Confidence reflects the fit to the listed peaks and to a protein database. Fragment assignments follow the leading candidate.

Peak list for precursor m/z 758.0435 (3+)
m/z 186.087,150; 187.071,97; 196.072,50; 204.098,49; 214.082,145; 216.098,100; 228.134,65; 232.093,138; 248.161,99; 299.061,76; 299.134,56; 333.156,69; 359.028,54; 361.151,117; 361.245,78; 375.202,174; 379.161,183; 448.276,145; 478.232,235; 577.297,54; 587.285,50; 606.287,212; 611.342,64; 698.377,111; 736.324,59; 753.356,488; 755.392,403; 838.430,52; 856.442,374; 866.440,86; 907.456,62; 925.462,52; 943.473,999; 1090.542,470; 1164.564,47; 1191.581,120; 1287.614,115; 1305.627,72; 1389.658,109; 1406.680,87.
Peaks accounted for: y2 = 248.161, y3 = 361.245, y4 = 448.276, y5 = 611.342, y6 = 698.377, y7 = 755.392, y8 = 856.442, y9 = 943.473, y10 = 1090.542, y11 = 1191.581, y12 = 1305.627, y13 = 1406.680, b2 = 232.093, b3 = 379.161, b4 = 478.232, b5 = 606.287, b6 = 753.356, b7 = 866.440, y8-H2O = 838.430, y9-H2O = 925.462, y12-H2O = 1287.614, y13-NH3 = 1389.658, b2-H2O = 214.082, b3-H2O = 361.151, b6-NH3 = 736.324, b10-H2O = 1164.564, a2 = 204.098, int TN = 216.098, int VQ = 228.134, int FVQ = 375.202
Peptide matches:
1. [+57.0215]-SSFVQFLTNTFSTGSYSLTK (75%)
Precursor neutral mass: 2271.109 Da

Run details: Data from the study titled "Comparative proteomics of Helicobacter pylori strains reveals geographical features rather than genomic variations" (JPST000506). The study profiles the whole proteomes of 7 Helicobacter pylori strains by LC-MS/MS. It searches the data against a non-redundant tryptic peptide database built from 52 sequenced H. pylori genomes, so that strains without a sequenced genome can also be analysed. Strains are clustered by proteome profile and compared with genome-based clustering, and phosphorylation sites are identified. Sample conditions: organism: Helicobacter pylori. Proteolysis: trypsin.